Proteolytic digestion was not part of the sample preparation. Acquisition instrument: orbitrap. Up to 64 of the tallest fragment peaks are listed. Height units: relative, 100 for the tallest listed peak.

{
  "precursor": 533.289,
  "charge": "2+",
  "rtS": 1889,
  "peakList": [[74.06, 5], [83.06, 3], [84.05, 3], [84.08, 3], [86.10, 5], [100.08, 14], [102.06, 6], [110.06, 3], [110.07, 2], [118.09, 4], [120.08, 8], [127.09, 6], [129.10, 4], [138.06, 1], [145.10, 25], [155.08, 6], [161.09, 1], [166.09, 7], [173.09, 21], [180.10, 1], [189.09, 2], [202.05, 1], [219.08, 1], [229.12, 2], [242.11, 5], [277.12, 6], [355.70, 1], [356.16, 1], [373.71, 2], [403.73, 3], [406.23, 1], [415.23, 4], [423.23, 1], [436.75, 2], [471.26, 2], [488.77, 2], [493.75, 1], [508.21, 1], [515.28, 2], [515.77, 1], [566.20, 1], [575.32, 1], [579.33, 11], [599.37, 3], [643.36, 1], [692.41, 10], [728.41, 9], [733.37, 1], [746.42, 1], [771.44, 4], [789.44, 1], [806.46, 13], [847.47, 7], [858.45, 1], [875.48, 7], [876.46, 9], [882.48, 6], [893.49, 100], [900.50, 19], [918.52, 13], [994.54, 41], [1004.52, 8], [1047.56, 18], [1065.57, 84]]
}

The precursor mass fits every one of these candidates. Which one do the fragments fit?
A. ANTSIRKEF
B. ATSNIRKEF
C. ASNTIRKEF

Answer B: ATSNIRKEF.

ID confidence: secure
Explained peaks: 166.09 [y(1)]; 423.23 [y(3)]; 579.33 [y(4)]; 692.41 [y(5)]; 806.46 [y(6)]; 403.73 [y(6)(2+)]; 893.49 [y(7)]; 994.54 [y(8)]; 173.09 [b(2)]; 643.36 [b(6)]; 771.44 [b(7)]; 900.50 [b(8)]; 277.12 [y(2)-H2O]; 789.44 [y(6)-NH3]; 875.48 [y(7)-H2O]; 876.46 [y(7)-NH3]; 488.77 [y(8)-H2O(2+)]; 155.08 [b(2)-H2O]; 242.11 [b(3)-H2O]; 356.16 [b(4)-H2O]; 882.48 [b(8)-H2O]; 145.10 [a(2)]; 1065.57 [p]; 161.09 [int TS-CO]; 189.09 [int TS]; 74.06 [Imm-T]; 84.05 [Imm-E-H2O]; 84.08 [Imm-K-NH3]; 86.10 [Imm-L/I]; 102.06 [Imm-E]; 120.08 [Imm-F]